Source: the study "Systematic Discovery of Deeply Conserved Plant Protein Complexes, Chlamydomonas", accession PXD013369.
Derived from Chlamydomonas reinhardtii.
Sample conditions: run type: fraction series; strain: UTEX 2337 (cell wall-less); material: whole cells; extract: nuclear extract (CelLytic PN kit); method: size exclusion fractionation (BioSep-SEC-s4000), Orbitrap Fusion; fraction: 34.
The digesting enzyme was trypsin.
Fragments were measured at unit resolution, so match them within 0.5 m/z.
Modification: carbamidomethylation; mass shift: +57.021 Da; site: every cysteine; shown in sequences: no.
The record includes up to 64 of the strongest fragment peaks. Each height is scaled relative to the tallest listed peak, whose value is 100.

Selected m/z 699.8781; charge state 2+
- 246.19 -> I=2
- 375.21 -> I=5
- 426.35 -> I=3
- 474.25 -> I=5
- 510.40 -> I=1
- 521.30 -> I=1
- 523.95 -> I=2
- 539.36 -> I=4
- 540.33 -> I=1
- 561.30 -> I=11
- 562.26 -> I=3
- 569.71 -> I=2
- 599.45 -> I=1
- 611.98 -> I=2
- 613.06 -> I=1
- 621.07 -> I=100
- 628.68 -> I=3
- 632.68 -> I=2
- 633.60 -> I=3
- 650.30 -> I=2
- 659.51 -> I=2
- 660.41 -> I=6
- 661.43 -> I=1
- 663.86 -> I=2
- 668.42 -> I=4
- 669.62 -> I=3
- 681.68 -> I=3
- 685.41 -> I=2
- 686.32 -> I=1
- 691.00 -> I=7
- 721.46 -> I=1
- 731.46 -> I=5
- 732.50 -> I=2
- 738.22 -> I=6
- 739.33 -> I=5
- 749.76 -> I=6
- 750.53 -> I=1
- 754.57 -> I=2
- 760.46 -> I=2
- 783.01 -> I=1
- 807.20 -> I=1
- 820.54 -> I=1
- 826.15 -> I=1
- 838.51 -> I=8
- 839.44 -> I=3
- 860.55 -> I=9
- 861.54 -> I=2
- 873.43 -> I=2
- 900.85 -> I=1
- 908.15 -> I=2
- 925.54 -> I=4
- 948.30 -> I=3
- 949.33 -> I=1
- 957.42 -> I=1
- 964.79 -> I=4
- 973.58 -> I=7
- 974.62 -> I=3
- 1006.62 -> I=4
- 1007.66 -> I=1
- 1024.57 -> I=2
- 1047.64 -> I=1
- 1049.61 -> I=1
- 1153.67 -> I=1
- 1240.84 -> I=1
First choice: ASPGLLEAVSVEAR [99%]
Modified residues: none
Calculated mass: 1397.7514 Da
Bonds covered: 9 of 13
Protein: Ribosome-recycling factor, chloroplastic (CHLRE_12g545177v5, A0A2K3D720)
Organism: Chlamydomonas reinhardtii
Precursor neutral mass: 1397.742 Da
Order taken from the database: A1-S2, P3-L5, A13-R14
Fragment ions:
| m/z | ion |
|---|---|
| 246.19 | y(2) |
| 375.21 | y(3) |
| 426.35 | b(5) |
| 474.25 | y(4) |
| 539.36 | b(6) |
| 540.33 | b(6) isotope |
| 561.30 | y(5) |
| 562.26 | y(5) isotope |
| 621.07 | y(12)(2+) |
| 660.41 | y(6) |
| 661.43 | y(6) isotope |
| 668.42 | b(7) |
| 691.00 | p-H2O(2+) |
| 731.46 | y(7) |
| 732.50 | y(7) isotope |
| 838.51 | b(9) |
| 839.44 | b(9) isotope |
| 860.55 | y(8) |
| 861.54 | y(8) isotope |
| 925.54 | b(10) |
| 973.58 | y(9) |
| 974.62 | y(9) isotope |
| 1006.62 | b(11)-H2O |
| 1007.66 | b(11)-H2O isotope |
| 1153.67 | b(12) |